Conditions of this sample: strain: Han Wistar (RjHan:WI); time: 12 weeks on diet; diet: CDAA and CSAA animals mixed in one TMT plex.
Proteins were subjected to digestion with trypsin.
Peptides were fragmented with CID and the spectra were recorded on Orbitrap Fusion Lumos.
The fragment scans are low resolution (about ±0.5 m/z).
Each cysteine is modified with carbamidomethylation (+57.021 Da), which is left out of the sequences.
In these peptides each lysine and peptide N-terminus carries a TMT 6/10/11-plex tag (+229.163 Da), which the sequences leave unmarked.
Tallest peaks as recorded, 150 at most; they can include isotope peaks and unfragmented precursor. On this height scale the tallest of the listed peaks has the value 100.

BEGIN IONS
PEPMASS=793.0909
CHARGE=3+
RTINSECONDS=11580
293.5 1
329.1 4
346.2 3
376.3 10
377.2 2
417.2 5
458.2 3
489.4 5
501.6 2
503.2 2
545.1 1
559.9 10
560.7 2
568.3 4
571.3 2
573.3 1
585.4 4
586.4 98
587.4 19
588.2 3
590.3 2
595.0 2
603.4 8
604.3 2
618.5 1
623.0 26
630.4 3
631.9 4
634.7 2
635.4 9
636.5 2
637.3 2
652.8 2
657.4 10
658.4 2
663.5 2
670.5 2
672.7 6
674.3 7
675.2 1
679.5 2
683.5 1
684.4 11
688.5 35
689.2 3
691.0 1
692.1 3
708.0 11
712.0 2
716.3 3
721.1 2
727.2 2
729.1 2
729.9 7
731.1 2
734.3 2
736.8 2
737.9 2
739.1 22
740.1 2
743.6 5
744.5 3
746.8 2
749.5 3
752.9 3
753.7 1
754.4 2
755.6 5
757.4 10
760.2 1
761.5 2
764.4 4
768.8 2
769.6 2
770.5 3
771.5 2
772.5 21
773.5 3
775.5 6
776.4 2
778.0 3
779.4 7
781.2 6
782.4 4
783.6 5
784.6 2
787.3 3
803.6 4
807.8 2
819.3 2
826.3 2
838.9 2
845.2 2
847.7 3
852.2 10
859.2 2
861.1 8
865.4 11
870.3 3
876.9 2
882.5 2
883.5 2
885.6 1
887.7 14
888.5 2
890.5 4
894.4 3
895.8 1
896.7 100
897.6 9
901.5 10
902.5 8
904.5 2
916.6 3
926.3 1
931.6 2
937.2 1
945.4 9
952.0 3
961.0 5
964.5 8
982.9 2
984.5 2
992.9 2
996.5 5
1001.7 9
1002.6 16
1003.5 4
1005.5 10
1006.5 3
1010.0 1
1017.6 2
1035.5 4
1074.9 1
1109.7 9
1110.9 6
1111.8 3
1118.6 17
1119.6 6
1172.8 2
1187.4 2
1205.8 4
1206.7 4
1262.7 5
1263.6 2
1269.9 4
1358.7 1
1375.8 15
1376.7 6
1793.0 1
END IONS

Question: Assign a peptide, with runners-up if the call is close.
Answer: VFNNDADLSGITEDAPLK
P(correct): 0.99

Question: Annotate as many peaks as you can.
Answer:
376.3	y1
489.4	y2
586.4	y3
657.4	y4
772.5	y5
901.5	y6
1002.6	y7
1172.8	y9
630.4	y10^2
894.4	y15^2
890.5	b6
1005.5	b7
1118.6	b8
559.9	b8^2
603.4	b9^2
1262.7	b10
631.9	b10^2
1375.8	b11
688.5	b11^2
739.1	b12^2
803.6	b13^2
896.7	b15^2
945.4	b16^2
1001.7	b17^2
754.4	y5-H2O
623.0	b10-H2O^2
852.2	b14-H2O^2
377.2	y1 iso1
587.4	y3 iso1
658.4	y4 iso1
773.5	y5 iso1
1003.5	y7 iso1
1006.5	b7 iso1
1119.6	b8 iso1
1263.6	b10 iso1
1376.7	b11 iso1

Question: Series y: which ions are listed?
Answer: y1, y2, y3, y4, y5, y6, y7, y9, y10 and y15.

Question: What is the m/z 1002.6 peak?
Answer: Ion y7 is the peak at m/z 1002.6: the last 7 residues (TEDAPLK), charge 1+.